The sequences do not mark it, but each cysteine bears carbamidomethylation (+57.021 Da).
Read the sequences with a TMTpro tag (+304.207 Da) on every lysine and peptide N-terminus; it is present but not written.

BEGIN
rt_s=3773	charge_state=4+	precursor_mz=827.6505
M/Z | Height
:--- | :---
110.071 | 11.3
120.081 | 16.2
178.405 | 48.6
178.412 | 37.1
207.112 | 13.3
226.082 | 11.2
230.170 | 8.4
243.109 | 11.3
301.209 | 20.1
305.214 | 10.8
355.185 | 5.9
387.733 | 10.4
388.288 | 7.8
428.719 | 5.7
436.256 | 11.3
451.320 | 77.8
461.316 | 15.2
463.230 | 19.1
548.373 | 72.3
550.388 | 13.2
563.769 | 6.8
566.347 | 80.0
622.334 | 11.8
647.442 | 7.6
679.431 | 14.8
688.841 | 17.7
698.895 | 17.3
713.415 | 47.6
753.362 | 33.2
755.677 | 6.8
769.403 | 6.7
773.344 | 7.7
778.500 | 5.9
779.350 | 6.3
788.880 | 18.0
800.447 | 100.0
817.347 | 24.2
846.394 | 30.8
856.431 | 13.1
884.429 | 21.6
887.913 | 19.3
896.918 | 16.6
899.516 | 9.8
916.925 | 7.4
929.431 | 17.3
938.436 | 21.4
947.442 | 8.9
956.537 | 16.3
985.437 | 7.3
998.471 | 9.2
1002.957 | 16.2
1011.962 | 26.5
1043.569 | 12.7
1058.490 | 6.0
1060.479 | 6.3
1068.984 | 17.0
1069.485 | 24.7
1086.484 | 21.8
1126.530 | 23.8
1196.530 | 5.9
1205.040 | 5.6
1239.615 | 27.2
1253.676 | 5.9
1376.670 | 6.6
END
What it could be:
1) MWFDNQIHEADTTENQSGVSFDK 0.99
Elemental formula: C132[13C]14H217N33[15N]4O48S
Calculated mass: 3306.5749 Da
Precursor mass error: -0.6 ppm
Share of listed intensity explained: 64%
Cleavages seen: 22 of 22
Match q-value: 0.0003
Protein match: Sodium/potassium-transporting ATPase subunit alpha-1 (ATP1A1, P05023)
Protein's organism: Homo sapiens
Specificity: one end was not made by the enzyme
Assignments:
110.071  imm. H
120.081  imm. F
243.109  internal NQ
305.214  whole tag
436.256  b1
451.320  y1
566.347  y2
622.334  b2
688.841  b8(2+)
713.415  y3
753.362  b9(2+)
769.403  b3
788.880  b10(2+)
800.447  y4
846.394  b11(2+)
856.431  a4
884.429  b4
887.913  b12-H2O(2+)
896.918  b12(2+)
899.516  y5
938.436  b13-H2O(2+)
947.442  b13(2+)
956.537  y6
998.471  b5
1002.957  b14-H2O(2+)
1011.962  b14(2+)
1043.569  y7
1060.479  b15-NH3(2+)
1068.984  b15(2+)
1069.485  b15(2+)+i
1126.530  b6
1196.530  b18-NH3(2+)
1205.040  b18(2+)
1239.615  b7
1376.670  b8

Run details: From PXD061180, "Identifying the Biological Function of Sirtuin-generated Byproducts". The sample analysed here came from Homo sapiens. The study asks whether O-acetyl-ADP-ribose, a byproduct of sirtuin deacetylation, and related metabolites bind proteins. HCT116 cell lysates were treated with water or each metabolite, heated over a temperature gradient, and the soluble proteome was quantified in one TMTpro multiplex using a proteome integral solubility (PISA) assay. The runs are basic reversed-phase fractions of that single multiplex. Experimental condition: strain: HCT116; material: cell lysate; extract: soluble fraction after 48-58 °C heat gradient; multiplexed treatments: water control, O-acetyl-ADP-ribose, ADP-ribose, nicotinamide, NAD, AMP (1 mM each). The proteins had been digested by trypsin. Instrument used: Orbitrap Fusion Lumos. Fragmentation used: HCD.